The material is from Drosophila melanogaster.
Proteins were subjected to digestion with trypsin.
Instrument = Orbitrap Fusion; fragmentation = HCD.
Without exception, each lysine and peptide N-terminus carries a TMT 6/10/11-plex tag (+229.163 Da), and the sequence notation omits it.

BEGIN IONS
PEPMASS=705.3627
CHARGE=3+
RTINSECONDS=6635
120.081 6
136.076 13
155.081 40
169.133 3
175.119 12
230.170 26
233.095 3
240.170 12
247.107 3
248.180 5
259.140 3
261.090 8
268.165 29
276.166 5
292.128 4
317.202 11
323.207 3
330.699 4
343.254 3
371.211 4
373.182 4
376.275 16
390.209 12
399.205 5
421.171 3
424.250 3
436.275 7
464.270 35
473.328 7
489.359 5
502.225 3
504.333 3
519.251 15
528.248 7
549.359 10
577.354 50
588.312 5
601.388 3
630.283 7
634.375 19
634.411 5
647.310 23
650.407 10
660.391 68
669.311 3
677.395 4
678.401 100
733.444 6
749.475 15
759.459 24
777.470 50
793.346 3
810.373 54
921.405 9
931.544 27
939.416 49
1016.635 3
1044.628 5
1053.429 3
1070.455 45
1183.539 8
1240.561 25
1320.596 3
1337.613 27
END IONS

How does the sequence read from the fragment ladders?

A precursor at m/z 705.3627 with charge 3+ means a neutral mass of 2113.066 Da.

y ladder, starting at 19.018 for water plus a proton, read from the C-terminus:
y1 175.119: +156.101 = R
y2 276.166: +101.047 = T
y3 390.209: +114.043 = N
y4 519.251: +129.042 = E
y5 647.310: +128.059 = Q
y6 810.373: +163.063 = Y
y7 939.416: +129.043 = E
y8 1070.455: +131.039 = M
y9 1183.539: +113.084 = L/I
y10 1240.561: +57.022 = G
y11 1337.613: +97.052 = P
From the end of the y ladder to the whole peptide (MH+): 776.46 = an unresolved gap

Beginning at a proton (1.007), read the b ions from the N-terminus:
b1 317.202: +316.195 = S with the terminal +229.16
b2 464.270: +147.068 = F
b3 577.354: +113.084 = L/I
b4 678.401: +101.047 = T
b5 777.470: +99.069 = V
b7 931.544: +154.074 = tentatively G + P, order unknown
b8 1044.628: +113.084 = L/I

The match is SFLTVPGLMEYQENTR (calculated mass 2113.072 Da). The ladders do not distinguish L from I.

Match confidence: 99%
Assignments:
175.119 → y1+
276.166 → y2+
390.209 → y3+
519.251 → y4+
647.310 → y5+
810.373 → y6+
939.416 → y7+
1070.455 → y8+
1183.539 → y9+
1240.561 → y10+
1337.613 → y11+
669.311 → y11++
317.202 → b1+
464.270 → b2+
577.354 → b3+
678.401 → b4+
777.470 → b5+
931.544 → b7+
1044.628 → b8+
259.140 → y2-NH3+
373.182 → y3-NH3+
502.225 → y4-NH3+
630.283 → y5-NH3+
793.346 → y6-NH3+
921.405 → y7-H2O+
1053.429 → y8-NH3+
1320.596 → y11-NH3+
660.391 → b4-H2O+
759.459 → b5-H2O+
436.275 → a2+
549.359 → a3+
650.407 → a4+
749.475 → a5+
1016.635 → a8+
155.081 → PG internal
233.095 → ME-CO internal
261.090 → ME internal
268.165 → PGL internal
292.128 → YQ internal
399.205 → PGLM internal
421.171 → EYQ internal
528.248 → PGLME internal
120.081 → F immonium
136.076 → Y immonium
230.170 → whole tag